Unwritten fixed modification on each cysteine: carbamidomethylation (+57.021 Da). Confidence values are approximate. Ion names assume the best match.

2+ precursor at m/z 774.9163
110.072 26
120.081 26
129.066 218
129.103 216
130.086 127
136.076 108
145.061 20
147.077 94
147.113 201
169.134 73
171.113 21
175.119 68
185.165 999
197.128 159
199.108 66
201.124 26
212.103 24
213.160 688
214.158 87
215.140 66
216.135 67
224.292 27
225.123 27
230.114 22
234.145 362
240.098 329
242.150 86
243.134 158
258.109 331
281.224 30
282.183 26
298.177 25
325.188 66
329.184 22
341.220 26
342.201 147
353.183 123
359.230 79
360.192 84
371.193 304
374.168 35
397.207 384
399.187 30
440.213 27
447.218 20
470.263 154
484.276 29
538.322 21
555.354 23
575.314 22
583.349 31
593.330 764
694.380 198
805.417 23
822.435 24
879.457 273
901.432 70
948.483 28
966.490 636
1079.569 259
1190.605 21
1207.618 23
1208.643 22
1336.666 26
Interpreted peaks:
y1 +K 147.113
y2 +S 234.145
y3 +Y 397.207
y5 +PV 593.330
y6 +T 694.380
y7 +Q 822.435
y8 +G 879.457
y9 +S 966.490
y10 +L 1079.569
y11 +Q 1207.618
y12 +E 1336.666
b2 +VL 213.160
b3 +E 342.201
b4 +Q 470.263
b5 +L 583.349
y1-18 129.103
y1-17 130.086
y2-18 216.135
y5-18 575.314
y7-17 805.417
y9-18 948.483
y11-17 1190.605
a2 185.165
a5 555.354
int. SG 145.061
int. PV-28 169.134
int. TP-28 171.113
int. PV 197.128
int. TP 199.108
int. LS 201.124
int. QT-18 212.103
int. LE-28 215.140
int. LE-18 225.123
int. QT 230.114
int. EQ-18 240.098
int. QL 242.150
int. LE 243.134
int. EQ 258.109
int. TPV 298.177
int. QLS 329.184
int. LEQ-18 353.183
int. PVY 360.192
int. LEQ 371.193
int. SGQT 374.168
int. LEQL 484.276
immonium Y 136.076
Sequence: VLEQLSGQTPVYSK
Match confidence: high
Theoretical neutral mass: 1547.8195 Da
Precursor error: -1.0 ppm
Bond coverage: 11 of 13
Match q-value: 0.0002
Organism: Sordaria macrospora
Precursor neutral mass: 1547.818 Da
Order not shown by the fragments: V1-L2, P10-V11

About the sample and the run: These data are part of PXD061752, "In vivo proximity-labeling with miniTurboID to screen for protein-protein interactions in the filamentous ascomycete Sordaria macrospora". The biological material was derived from Sordaria macrospora. The sample was digested using trypsin. These spectra were measured on Q Exactive HF. Fragments with a clear isotope pattern were recalculated as singly charged ions.